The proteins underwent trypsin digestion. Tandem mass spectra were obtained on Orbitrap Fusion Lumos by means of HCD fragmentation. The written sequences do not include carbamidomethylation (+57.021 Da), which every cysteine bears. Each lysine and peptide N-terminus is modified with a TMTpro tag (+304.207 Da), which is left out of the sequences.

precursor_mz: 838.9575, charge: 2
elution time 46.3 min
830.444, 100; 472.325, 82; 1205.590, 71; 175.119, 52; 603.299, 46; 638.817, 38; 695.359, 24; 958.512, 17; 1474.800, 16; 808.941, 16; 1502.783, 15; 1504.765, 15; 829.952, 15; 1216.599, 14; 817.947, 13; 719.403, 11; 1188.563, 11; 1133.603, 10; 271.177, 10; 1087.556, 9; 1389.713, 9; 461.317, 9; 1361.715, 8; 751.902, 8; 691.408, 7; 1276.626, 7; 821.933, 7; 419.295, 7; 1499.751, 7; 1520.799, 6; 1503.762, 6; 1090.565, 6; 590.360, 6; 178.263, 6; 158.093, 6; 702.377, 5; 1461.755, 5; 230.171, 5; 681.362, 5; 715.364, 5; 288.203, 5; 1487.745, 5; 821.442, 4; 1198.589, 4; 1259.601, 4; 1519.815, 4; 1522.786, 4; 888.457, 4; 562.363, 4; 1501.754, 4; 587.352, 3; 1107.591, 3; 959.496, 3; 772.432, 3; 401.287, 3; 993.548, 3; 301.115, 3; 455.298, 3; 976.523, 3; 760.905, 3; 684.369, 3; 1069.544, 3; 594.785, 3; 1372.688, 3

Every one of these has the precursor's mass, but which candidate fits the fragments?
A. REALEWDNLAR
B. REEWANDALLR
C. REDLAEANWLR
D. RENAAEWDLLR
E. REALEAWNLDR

Candidate B: REEWANDALLR. b and y ion matches: 7 for A, 22 for B, 10 for C, 13 for D and 7 for E.

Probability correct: 0.99
Marked peaks:
y1-NH3	158.093
y1	175.119
y2-NH3	271.177
y2	288.203
internal-AND	301.115
y3	401.287
y4-NH3	455.298
b1	461.317
y4	472.325
a2	562.363
y5	587.352
b2	590.360
b7-NH3²⁺	594.785
b7²⁺	603.299
b8²⁺	638.817
y6-NH3	684.369
a3	691.408
b9²⁺	695.359
b3-NH3	702.377
b3	719.403
b10²⁺	751.902
y7	772.432
precursor-H2O²⁺	829.952
precursor-NH3²⁺	830.444
b4-NH3	888.457
y8	958.512
b5-NH3	959.496
b5	976.523
y9-H2O	1069.544
y9	1087.556
b6	1090.565
b7-NH3	1188.563
y10-H2O	1198.589
b7	1205.590
y10	1216.599
b8-NH3	1259.601
b8	1276.626
a9	1361.715
b9-NH3	1372.688
b9	1389.713
a10	1474.800
b10	1502.783